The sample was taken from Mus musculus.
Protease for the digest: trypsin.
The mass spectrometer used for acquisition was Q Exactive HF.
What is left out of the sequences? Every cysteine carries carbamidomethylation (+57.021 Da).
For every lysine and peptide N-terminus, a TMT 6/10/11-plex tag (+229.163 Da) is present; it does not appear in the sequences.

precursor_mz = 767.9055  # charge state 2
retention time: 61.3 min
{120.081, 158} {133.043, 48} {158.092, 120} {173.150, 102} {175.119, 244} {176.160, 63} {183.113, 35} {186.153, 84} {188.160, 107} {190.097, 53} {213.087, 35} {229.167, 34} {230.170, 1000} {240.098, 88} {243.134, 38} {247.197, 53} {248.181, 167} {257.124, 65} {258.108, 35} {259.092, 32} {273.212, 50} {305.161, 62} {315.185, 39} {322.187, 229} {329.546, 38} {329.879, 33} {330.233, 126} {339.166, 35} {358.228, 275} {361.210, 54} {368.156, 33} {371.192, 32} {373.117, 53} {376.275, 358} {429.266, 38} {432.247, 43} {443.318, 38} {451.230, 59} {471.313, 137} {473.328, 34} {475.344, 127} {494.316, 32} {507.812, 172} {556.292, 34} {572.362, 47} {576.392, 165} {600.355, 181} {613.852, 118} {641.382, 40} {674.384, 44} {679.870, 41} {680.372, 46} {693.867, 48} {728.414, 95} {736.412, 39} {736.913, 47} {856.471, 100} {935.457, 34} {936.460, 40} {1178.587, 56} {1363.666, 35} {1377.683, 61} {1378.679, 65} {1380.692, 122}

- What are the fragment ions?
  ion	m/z
y1	175.119
y2	322.187
y3	451.230
y7	935.457
b1	358.228
b2	471.313
b3	600.355
b4	728.414
b5	856.471
y1-NH3	158.092
y2-NH3	305.161
a1	330.233
a2	443.318
a3	572.362
int(LEQ)	371.192
immonium F	120.081
whole tag	230.170
y7 isotope	936.460

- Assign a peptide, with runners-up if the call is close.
  QLEQQVEEFR
Probability: 99%

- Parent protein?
  Apolipoprotein A-IV (Apoa4, P06728), residues 295 to 304.